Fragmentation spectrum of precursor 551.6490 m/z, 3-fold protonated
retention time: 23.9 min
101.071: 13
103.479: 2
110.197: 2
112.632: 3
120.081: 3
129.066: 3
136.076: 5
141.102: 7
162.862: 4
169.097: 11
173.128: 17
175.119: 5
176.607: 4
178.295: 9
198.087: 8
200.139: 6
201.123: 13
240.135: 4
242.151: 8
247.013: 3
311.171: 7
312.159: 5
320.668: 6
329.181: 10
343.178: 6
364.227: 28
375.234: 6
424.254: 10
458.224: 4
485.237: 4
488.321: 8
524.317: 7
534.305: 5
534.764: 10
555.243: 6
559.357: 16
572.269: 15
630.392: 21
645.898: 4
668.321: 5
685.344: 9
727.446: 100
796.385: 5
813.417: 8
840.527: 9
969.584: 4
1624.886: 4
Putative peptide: SLEQNIQLPAALLSR (prob. 0.90)
Elemental formula: C72H125N21O23
Theoretical neutral mass: 1651.9257 Da
Cleavages seen: 11 of 14
Neutral mass: 1651.925 Da
Order not fixed by the main ion series: S1-L2, E3-Q4, L13-S14
Annotated peaks: immonium Q (101.071); int PA-CO (141.102); int PA (169.097); a2 (173.128); y1 (175.119); b2 (201.123); int PAA (240.135); int IQ (242.151); b3-H2O (312.159); y7^2 (364.227); y3 (375.234); b4 (458.224); int LEQN (485.237); y4 (488.321); b5-NH3 (555.243); y5 (559.357); b5 (572.269); y6 (630.392); b6-NH3 (668.321); b6 (685.344); y7 (727.446); b7-NH3 (796.385); b7 (813.417); y8 (840.527)

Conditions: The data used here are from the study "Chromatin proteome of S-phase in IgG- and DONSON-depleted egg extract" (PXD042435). The sample analysed here came from Xenopus laevis. Recorded for this sample: material: egg extract replicating chromatin; fraction: band 07. Proteolysis: trypsin. The data come from Orbitrap Fusion Lumos.